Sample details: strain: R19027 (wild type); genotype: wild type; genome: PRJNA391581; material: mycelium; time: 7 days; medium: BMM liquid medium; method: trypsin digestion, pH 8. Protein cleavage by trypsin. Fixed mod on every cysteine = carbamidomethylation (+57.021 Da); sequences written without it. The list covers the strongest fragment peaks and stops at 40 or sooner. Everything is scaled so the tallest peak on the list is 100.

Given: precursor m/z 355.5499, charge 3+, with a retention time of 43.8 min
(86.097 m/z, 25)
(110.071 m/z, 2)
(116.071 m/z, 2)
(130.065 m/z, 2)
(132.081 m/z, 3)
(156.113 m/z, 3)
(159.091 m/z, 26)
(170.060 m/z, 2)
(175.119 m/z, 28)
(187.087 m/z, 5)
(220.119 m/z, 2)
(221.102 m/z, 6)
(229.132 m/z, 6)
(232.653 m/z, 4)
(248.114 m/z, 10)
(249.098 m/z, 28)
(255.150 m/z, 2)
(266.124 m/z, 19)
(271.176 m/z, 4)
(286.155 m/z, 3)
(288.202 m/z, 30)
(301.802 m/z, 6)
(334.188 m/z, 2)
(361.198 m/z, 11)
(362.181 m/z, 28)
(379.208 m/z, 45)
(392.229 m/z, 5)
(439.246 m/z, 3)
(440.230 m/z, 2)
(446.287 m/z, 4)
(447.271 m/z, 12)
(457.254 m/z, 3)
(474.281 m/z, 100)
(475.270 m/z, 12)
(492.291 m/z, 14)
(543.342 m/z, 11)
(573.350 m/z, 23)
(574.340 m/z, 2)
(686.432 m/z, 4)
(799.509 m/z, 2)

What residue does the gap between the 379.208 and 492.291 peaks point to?
For a gap of 113.083, the match is leucine or isoleucine (L/I), with residue mass 113.084.

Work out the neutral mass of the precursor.
The calculation (m/z − 1.00728) × 3 returns 1063.628 Da.

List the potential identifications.
QHLIVWIR
Certainty: very strong

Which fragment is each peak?
y1 175.119, y2 288.202, y3 474.281, y4 573.350, y5 686.432, y6 799.509, b2 266.124, b3 379.208, b4 492.291, y2-NH3 271.176, y3-NH3 457.254, y3-NH3++ 229.132, b2-H2O 248.114, b2-NH3 249.098, b3-H2O 361.198, b3-NH3 362.181, b4-NH3 475.270, internal-VW 286.155, imm L/I 86.097, imm H 110.071, imm W 159.091

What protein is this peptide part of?
Xaa-Pro aminopeptidase (SMACR_02260, A0A8S8ZKV1), residues 140 to 147.